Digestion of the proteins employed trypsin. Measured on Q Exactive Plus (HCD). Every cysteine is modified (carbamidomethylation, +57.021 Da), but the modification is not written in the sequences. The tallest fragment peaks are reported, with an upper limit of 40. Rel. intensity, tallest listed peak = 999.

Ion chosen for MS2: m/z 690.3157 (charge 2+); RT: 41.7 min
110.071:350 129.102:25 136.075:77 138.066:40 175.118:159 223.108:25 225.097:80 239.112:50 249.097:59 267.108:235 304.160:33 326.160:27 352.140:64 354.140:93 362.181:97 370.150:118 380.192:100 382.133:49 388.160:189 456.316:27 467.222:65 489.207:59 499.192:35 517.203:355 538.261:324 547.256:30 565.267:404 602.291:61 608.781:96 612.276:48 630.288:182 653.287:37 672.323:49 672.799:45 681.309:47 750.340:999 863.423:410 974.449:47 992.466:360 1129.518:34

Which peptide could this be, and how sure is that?
  YSHEIPDAYER [99%]

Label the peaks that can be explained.
y1 at 175.12; y2 at 304.16; y3 at 467.22; y4 at 538.26; y5 at 653.29; y6 at 750.34; y7 at 863.42; y8 at 992.47; y9 at 1129.52; y9^2 at 565.27; y10^2 at 608.78; b3 at 388.16; b4 at 517.20; b5 at 630.29; y8-H2O at 974.45; b3-H2O at 370.15; b4-H2O at 499.19; b5-H2O at 612.28; a2 at 223.11; a4 at 489.21; a5 at 602.29; parent-H2O^2 at 681.31; internal SH at 225.10; internal HE-CO at 239.11; internal HE-H2O at 249.10; internal HE at 267.11; internal SHE at 354.14; internal HEI-H2O at 362.18; internal HEI at 380.19; H immonium at 110.07; Y immonium at 136.08

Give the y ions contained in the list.
y1, y2, y3, y4, y5, y6, y7, y8, y9 and y10.

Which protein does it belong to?
Glucose-6-phosphate 1-dehydrogenase (AXG93_3893s1350, A0A176WCP8), residues 539 to 549 (shared; other genes: 1).

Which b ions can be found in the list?
b3, b4 and b5.

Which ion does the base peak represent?
The ion observed at m/z 750.340 is y6. It represents the last 6 residues (PDAYER), charge 1+.